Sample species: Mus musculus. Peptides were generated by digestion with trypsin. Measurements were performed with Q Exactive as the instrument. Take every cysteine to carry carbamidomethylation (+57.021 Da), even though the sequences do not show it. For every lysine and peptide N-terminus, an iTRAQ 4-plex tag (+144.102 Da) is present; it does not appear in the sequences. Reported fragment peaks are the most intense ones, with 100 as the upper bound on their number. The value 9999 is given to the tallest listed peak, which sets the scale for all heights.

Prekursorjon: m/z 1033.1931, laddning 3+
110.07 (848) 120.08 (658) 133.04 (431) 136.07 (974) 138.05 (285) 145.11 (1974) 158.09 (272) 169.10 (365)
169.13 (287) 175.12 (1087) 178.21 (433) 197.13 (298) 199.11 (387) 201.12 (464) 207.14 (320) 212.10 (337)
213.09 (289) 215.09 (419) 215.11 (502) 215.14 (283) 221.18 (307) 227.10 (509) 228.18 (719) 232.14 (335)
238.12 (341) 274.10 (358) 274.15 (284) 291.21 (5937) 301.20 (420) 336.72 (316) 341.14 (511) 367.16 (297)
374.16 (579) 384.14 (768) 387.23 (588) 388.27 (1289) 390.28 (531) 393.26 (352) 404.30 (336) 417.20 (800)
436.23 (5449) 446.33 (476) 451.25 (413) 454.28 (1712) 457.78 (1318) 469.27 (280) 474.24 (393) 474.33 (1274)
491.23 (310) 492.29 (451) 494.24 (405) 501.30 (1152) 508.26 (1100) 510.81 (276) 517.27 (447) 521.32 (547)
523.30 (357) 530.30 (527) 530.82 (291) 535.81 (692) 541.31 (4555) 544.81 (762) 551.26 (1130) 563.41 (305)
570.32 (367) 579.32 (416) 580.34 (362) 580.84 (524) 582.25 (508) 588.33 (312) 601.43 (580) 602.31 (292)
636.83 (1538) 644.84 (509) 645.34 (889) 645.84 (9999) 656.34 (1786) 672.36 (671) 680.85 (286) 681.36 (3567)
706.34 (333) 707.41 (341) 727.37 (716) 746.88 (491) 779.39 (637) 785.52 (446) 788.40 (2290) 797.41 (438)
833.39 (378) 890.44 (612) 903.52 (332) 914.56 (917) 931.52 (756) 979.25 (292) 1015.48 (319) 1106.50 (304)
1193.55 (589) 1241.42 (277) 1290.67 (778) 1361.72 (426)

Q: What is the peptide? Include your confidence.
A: GKPTLESSSDAMTVVLSTDYAN[Deamidated]SYK (high)

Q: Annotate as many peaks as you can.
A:
mz,ion
291.21,y1
454.28,y2
541.31,y3
656.34,y4
727.37,y5
890.44,y6
1106.50,y8
1193.55,y9
474.33,b2
336.72,b4++
785.52,b5
393.26,b5++
914.56,b6
457.78,b6++
501.30,b7++
544.81,b8++
588.33,b9++
1290.67,b10
645.84,b10++
1361.72,b11
681.36,b11++
746.88,b12++
797.41,b13++
523.30,y3-H2O
494.24,y7-H2O++
492.29,b7-H2O++
535.81,b8-H2O++
579.32,b9-H2O++
636.83,b10-H2O++
672.36,b11-H2O++
788.40,b13-H2O++
446.33,a2
197.13,internal-TL-H2O
199.11,internal-PT
201.12,internal-TV
215.14,internal-TL
274.10,internal-SDA
417.20,internal-LESS
136.07,immonium Y
145.11,tag ion